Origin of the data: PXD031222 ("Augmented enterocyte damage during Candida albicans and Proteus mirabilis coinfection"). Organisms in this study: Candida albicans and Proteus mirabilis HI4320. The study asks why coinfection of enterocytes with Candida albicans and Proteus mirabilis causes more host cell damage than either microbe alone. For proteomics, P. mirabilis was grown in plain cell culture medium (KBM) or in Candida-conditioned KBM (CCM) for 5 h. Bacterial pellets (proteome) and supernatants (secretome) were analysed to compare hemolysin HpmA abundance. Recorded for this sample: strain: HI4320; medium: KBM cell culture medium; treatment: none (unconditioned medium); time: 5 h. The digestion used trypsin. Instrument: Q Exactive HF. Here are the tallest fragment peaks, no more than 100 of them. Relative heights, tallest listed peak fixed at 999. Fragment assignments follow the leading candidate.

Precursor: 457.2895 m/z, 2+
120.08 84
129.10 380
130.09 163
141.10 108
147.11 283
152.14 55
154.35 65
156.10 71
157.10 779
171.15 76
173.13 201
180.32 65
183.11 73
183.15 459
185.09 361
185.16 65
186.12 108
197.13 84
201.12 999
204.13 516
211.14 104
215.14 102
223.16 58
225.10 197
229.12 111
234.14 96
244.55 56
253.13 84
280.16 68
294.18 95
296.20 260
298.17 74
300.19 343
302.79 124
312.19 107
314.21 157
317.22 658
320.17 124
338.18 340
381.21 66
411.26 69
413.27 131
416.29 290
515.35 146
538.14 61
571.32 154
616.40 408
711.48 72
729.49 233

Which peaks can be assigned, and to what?
147.11 = y1, 204.13 = y2, 317.22 = y3, 416.29 = y4, 515.35 = y5, 616.40 = y6, 729.49 = y7, 185.09 = b2, 298.17 = b3, 129.10 = y1-H2O, 130.09 = y1-NH3, 186.12 = y2-H2O, 300.19 = y3-NH3, 711.48 = y7-H2O, 280.16 = b3-H2O, 381.21 = b4-H2O, 157.10 = a2, 173.13 = int(TV-CO), 183.11 = int(TV-H2O), 183.15 = int(PL-CO), 201.12 = int(TV), 211.14 = int(PL), 215.14 = int(LT), 294.18 = int(PLT-H2O), 296.20 = int(LTV-H2O), 312.19 = int(PLT), 314.21 = int(LTV), 411.26 = int(PLTV), 413.27 = int(LTVV)

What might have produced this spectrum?
SPLTVVLGK
Posterior probability: 99%

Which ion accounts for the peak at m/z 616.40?
The peak at m/z 616.40 is y6: the last 6 residues (TVVLGK), charge 1+.

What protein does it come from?
DNA translocase FtsK (ftsK, B4EV90, Proteus mirabilis), residues 898 to 906.

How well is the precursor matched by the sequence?
The calculated m/z comes out at 457.2895, for an error of 0.0 ppm.